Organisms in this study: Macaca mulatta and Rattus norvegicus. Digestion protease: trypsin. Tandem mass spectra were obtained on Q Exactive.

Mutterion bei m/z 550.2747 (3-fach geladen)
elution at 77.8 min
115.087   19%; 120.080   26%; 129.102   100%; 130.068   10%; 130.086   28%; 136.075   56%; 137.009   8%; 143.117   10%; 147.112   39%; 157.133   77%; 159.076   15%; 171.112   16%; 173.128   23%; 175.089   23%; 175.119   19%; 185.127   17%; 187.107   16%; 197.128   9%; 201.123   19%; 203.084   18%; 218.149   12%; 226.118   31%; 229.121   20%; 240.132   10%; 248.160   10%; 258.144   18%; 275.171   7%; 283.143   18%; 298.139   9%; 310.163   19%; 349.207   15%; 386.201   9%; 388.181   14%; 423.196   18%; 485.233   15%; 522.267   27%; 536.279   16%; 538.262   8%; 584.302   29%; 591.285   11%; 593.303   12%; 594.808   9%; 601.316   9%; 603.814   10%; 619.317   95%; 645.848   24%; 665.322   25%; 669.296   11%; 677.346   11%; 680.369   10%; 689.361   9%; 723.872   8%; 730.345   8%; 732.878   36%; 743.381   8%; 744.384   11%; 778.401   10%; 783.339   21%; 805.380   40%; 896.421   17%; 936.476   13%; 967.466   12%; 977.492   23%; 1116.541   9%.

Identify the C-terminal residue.
It is arginine (R).

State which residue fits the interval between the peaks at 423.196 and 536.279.
gap=113.083; residue=leucine or isoleucine (L/I); residue mass=113.084

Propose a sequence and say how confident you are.
1. DVAHLGPDPQPPYSR - 99%

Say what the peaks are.
136.075: imm Y
175.119: y1
187.107: a2
258.144: a3
310.163: y5^2+
423.196: b4
522.267: y4
536.279: b5
593.303: b6
619.317: y5
730.345: y6-NH3
805.380: b8

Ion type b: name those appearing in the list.
b4, b5, b6 and b8.

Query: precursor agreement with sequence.
The error is +1.1 ppm, given a calculated m/z of 550.2741.

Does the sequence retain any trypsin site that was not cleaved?
None.

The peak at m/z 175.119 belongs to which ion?
It is y1 at m/z 175.119: the last residue (R), charge 1+.